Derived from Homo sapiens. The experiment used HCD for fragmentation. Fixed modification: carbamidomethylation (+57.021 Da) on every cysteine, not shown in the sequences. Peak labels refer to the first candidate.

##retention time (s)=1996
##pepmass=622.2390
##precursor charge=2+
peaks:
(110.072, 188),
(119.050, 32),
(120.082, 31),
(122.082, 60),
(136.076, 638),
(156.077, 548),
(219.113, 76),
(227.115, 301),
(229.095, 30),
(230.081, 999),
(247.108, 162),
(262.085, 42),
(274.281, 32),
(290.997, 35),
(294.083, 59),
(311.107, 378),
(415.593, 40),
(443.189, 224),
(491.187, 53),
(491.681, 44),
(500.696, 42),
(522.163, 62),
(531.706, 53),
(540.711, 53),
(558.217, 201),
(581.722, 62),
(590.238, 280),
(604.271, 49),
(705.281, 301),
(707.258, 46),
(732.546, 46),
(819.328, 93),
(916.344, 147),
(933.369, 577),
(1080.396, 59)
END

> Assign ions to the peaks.
m/z 110.07: H immonium
m/z 120.08: F immonium
m/z 136.08: Y immonium
m/z 156.08: y1
m/z 227.12: y2
m/z 229.10: NN internal
m/z 247.11: b2-CH4SO
m/z 262.09: M(+15.99)N internal
m/z 311.11: b2
m/z 443.19: y4
m/z 491.19: NNFD internal
m/z 522.16: b4-NH3
m/z 531.71: y9-H2O 2+
m/z 540.71: y9 2+
m/z 558.22: y5
m/z 590.24: parent-CH4SO 2+
m/z 705.28: y6
m/z 819.33: y7
m/z 916.34: y8-NH3
m/z 933.37: y8

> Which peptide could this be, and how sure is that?
YM(+15.99)NNFDSEAH
Probability: 99%